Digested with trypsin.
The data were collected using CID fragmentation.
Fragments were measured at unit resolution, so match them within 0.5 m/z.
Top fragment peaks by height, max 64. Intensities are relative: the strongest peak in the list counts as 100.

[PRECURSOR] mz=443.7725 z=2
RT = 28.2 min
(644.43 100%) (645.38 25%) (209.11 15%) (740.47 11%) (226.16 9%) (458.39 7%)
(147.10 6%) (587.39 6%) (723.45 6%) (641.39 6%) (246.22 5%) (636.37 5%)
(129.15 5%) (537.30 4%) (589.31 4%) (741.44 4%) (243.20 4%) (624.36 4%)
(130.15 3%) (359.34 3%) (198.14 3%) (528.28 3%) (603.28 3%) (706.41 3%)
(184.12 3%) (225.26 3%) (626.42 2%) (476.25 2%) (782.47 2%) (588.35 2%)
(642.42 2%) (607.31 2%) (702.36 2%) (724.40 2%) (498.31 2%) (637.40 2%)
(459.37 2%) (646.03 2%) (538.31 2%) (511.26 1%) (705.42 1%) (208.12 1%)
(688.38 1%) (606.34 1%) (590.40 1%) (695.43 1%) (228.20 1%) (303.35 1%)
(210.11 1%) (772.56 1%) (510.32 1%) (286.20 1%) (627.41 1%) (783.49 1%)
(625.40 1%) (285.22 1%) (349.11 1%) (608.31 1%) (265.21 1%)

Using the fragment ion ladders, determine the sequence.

Neutral precursor mass: 885.530 Da, from m/z 443.7725 at charge 2+.

Start at 19.018 (water plus a proton) and follow the y series from the C-terminus:
y1 147.10: +128.08 = K/Q
y2 246.22: +99.12 = V
y3 359.34: +113.12 = L/I
y4 458.39: +99.05 = V
y5 587.39: +129.00 = E
y6 644.43: +57.04 = G
The gap from the last y ion to the whole peptide (MH+) is 242.11, which corresponds to a gap that could be E + L/I, or K/Q + N

The b ladder begins at 1.007 (a proton) and is read from the N-terminus:
b2 243.20: +242.19 = a gap that could be E + L/I, or K/Q + N
b 528.28: +285.08 = a gap that could be E + R, or V + W
b 641.39: +113.11 = L/I
b 740.47: +99.08 = V
From the last b ion to the whole peptide (MH+, less water): 128.06 = K/Q

Combined: <gap 242.19>GEVLV(K/Q). These steps give only the mass of each gap. L is written for L/I.

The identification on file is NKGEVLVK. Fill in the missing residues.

The gap of 242.19 is NK, calculated 242.138.
Whole peptide: calculated 885.528 Da, measured 885.530.

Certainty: confident
Explained peaks:
  147.10 y1
  246.22 y2
  359.34 y3
  458.39 y4
  587.39 y5
  644.43 y6
  243.20 b2
  528.28 b5
  641.39 b6
  740.47 b7
  129.15 y1-H2O
  626.42 y6-H2O
  225.26 b2-H2O
  226.16 b2-NH3
  624.36 b6-NH3
  723.45 b7-NH3
  459.37 y4 M+1
  588.35 y5 M+1
  625.40 b6-NH3 M+1
  642.42 b6 M+1
  645.38 y6 M+1
  724.40 b7-NH3 M+1
  741.44 b7 M+1